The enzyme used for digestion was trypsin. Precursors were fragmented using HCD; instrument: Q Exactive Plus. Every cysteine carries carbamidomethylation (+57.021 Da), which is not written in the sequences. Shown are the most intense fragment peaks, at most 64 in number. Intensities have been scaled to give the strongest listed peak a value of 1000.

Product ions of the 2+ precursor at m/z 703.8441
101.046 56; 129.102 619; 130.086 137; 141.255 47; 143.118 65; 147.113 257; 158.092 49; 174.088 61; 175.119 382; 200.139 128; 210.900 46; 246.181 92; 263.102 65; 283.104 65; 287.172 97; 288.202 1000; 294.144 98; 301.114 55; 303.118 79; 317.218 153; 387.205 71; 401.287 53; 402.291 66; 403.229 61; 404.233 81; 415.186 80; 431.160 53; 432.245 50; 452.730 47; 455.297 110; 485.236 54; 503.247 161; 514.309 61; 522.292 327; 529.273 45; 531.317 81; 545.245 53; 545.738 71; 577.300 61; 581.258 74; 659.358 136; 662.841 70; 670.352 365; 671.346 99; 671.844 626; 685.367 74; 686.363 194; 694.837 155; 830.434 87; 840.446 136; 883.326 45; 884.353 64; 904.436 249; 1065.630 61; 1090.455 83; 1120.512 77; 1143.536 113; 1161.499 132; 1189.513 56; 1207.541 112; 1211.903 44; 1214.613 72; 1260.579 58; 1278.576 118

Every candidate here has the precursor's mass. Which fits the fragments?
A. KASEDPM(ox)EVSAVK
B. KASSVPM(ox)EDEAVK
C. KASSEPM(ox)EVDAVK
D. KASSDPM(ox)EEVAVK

Answer: C
Count the b and y ions that match: 13 for A, 13 for B, 18 for C and 13 for D.

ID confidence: confident, 99%
Peaks accounted for: 147.113 = y1 +K, 246.181 = y2 +V, 317.218 = y3 +A, 432.245 = y4 +D, 531.317 = y5 +V, 904.436 = y8 +PM(ox)E, 452.730 = y8 2+, 1120.512 = y10 +SE, 1207.541 = y11 +S, 1278.576 = y12 +A, 200.139 = b2 +KA, 287.172 = b3 +S, 503.247 = b5 +SE, 1090.455 = b10, 545.738 = b10 2+, 1161.499 = b11 +A, 581.258 = b11 2+, 1260.579 = b12 +V, 129.102 = y1-H2O, 130.086 = y1-NH3, 840.446 = y8-CH4SO, 485.236 = b5-H2O, 671.844 = parent-CH4SO 2+, 694.837 = parent-H2O 2+